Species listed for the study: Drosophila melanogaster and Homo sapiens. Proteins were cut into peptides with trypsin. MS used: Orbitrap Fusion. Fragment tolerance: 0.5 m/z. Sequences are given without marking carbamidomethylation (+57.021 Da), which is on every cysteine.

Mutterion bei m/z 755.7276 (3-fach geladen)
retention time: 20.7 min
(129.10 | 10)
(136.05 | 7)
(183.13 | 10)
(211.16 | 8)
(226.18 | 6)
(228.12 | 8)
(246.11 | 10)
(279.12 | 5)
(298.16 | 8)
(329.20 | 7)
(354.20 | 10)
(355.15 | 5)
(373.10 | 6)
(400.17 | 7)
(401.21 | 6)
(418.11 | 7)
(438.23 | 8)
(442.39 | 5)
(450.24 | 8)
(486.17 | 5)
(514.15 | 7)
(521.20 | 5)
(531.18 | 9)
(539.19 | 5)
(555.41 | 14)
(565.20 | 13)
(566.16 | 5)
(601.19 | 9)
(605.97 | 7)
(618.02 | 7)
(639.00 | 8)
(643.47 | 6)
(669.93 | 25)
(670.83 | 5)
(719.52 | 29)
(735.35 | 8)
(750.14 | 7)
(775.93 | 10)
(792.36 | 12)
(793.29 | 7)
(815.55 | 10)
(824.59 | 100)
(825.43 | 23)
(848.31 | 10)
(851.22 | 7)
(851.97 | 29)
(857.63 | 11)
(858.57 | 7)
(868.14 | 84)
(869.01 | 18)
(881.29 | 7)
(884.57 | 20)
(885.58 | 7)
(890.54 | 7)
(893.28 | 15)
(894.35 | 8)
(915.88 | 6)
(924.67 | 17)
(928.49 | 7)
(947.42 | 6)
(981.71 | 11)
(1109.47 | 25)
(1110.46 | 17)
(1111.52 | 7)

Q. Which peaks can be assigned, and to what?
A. 329.20 -> y3 +PGR | 884.57 -> y9 | 1109.47 -> y11 +PQ | 555.41 -> y11(2+) | 605.97 -> y12(2+) +T | 669.93 -> y14(2+) +GA | 719.52 -> y15(2+) +V | 775.93 -> y16(2+) +I | 824.59 -> y17(2+) +P | 868.14 -> y18(2+) +S | 981.71 -> y20(2+) +NL | 418.11 -> b4 | 531.18 -> b5 +L | 815.55 -> y17-H2O(2+) | 514.15 -> b5-NH3 | 601.19 -> b6-NH3 | 924.67 -> y19(2+) or b19-H2O(2+) | 885.58 -> y9+i | 1110.46 -> y11+i

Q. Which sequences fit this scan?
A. GDMNLSPIVGATPQKPTGTAPGR
P(correct): 99%
Other possibilities: nothing close

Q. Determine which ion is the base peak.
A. It is y17(2+) at m/z 824.59: the last 17 residues (PIVGATPQKPTGTAPGR), charge 2+.

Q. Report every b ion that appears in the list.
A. b4 and b5.

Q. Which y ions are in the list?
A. y3, y9, y11, y12, y14, y15, y16, y17, y18 and y20.

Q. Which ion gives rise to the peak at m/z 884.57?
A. m/z 884.57 represents y9, namely the last 9 residues (KPTGTAPGR), charge 1+.